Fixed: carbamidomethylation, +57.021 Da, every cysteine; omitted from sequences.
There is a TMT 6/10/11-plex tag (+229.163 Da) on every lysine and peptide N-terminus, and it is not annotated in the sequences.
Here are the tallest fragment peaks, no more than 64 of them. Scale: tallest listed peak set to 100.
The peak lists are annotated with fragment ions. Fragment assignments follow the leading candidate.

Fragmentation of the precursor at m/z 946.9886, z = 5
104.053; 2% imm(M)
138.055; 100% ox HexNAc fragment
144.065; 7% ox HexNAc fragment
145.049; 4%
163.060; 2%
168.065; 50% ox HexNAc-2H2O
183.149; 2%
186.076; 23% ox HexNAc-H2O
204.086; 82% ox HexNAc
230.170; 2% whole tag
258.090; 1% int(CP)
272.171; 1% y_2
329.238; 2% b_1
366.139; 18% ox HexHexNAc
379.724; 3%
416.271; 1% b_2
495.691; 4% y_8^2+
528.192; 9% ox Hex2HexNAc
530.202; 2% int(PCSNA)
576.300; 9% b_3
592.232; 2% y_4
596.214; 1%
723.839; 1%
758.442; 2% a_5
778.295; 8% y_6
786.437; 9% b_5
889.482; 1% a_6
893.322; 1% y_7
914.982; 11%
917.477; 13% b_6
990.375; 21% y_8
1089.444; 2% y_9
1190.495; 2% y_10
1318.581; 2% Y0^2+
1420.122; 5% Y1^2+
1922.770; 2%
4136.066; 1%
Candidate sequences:
#1 VSCPIMPCSNATVPDGECCPR with an N-glycan of about 2093 Da, composition not settled, taking the precursor as the M+2 isotope peak 0.90
Precursor neutral mass: 4729.907 Da

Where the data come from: Species: Mus musculus. Sample details: material: primary lung fibroblasts; tmt channels: control, hypoosmotic, hyperosmotic, low temperature, high temperature (duplicates) mixed in one run. Proteolysis: trypsin. These are HCD spectra acquired on Q Exactive.